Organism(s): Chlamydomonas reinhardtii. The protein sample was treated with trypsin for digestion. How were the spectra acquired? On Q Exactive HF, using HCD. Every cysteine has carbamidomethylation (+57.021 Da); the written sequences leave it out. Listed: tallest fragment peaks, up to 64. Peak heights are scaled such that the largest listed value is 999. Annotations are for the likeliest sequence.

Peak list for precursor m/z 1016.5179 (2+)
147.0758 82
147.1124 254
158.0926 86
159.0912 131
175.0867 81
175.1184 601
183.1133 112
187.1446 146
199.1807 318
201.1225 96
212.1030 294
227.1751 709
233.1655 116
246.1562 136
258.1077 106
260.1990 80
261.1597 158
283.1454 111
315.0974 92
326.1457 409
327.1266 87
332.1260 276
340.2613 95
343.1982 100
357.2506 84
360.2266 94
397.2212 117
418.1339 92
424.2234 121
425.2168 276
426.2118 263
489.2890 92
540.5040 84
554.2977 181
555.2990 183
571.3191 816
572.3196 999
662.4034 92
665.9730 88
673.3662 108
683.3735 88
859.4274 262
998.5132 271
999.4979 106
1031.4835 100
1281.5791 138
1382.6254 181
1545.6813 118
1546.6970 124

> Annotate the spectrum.
175.1184 y1, 673.3662 y6, 859.4274 y8, 1031.4835 y10, 1281.5791 y12, 1382.6254 y13, 1545.6813 y14, 227.1751 b2, 340.2613 b3, 158.0926 y1-NH3, 199.1807 a2, 258.1077 int GEA, 424.2234 int IFY, 1546.6970 y14 isotope

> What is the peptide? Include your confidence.
LLIFYTYSGDGEAAEINR
Match confidence: 0.90

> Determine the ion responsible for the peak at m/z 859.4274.
m/z 859.4274 is labelled y8, which refers to the last 8 residues (GEAAEINR), charge 1+.

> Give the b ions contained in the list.
b2 and b3.

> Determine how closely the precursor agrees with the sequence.
Since the calculated m/z is 1016.5047, the error works out to +12.9 ppm.

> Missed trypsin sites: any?
Missed sites: 0.